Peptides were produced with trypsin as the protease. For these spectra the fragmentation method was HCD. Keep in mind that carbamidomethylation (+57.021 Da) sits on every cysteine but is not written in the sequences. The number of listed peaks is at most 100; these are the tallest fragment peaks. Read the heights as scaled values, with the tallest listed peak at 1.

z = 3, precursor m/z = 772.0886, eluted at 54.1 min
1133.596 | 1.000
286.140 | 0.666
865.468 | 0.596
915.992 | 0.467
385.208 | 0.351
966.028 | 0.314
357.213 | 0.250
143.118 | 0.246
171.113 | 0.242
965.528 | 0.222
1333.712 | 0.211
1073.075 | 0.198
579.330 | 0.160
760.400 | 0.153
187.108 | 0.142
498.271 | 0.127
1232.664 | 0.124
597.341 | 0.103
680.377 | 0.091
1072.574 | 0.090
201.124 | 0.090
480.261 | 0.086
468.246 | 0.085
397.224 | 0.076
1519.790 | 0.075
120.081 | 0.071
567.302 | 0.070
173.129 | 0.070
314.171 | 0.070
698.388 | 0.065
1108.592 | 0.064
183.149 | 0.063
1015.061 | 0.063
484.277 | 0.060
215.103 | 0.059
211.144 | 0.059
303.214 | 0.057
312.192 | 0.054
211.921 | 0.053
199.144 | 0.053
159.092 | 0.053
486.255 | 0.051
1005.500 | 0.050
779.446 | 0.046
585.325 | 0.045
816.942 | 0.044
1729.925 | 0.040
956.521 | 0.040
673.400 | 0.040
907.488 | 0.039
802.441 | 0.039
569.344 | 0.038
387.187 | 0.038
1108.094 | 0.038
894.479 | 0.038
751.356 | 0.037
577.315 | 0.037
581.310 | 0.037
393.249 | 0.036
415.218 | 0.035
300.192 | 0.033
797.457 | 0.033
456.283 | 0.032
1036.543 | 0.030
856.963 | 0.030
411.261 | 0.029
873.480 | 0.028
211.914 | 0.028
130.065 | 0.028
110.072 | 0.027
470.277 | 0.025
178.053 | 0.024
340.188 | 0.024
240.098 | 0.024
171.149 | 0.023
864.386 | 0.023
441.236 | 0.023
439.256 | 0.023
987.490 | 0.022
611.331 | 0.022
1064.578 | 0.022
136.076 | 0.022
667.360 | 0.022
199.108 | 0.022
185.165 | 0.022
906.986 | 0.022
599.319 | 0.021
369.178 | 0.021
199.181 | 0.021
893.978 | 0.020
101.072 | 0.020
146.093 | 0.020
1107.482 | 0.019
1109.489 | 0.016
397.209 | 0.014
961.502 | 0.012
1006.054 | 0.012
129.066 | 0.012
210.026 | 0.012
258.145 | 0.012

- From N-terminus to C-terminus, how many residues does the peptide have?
  Peptide length = 20 residues.

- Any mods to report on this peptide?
  No.

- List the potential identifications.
  VADVVTPLWTVPYAEQLERK
Chance of being right: 0.99

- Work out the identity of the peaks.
  101.07	Imm-Q
136.08	Imm-Y
143.12	a(2)
159.09	Imm-W
171.11	b(2)
171.15	int VV-CO
173.13	int VT-CO
183.15	int PL-CO
187.11	int DV-CO
199.11	int TP
199.14	int VV
201.12	int VT
211.14	int PL
215.10	int DV
258.15	a(3)
286.14	b(3)
300.19	int VVT
303.21	y(2)
312.19	int TPL
314.17	int DVV
357.21	a(4)
385.21	b(4)
397.22	int PLW
411.26	int VTPL
415.22	int DVVT
456.28	a(5)
484.28	b(5)
498.27	int TPLW
567.30	y(9)^2
585.33	b(6)
597.34	int PLWTV
667.36	y(11)^2
673.40	y(5)
760.40	y(12)^2
802.44	y(6)
816.94	y(13)^2
856.96	y(14)-NH3^2
865.47	y(14)^2
873.48	y(7)
906.99	y(15)-H2O^2
907.49	y(15)-H2O^2 13C
915.99	y(15)^2
956.52	y(16)-H2O^2
965.53	y(16)^2
966.03	y(16)^2 13C
1006.05	y(17)-H2O^2
1015.06	y(17)^2
1036.54	y(8)
1064.58	b(10)-H2O
1072.57	y(18)^2
1073.08	y(18)^2 13C
1108.09	y(19)^2
1108.59	y(19)^2 13C
1133.60	y(9)
1232.66	y(10)
1333.71	y(11)
1519.79	y(12)
1729.93	y(14)

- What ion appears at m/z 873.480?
  At m/z 873.480: y(7), corresponding to the last 7 residues (AEQLERK), charge 1+.

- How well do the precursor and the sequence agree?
  The calculated value is m/z 772.0862, and the resulting error is +3.1 ppm.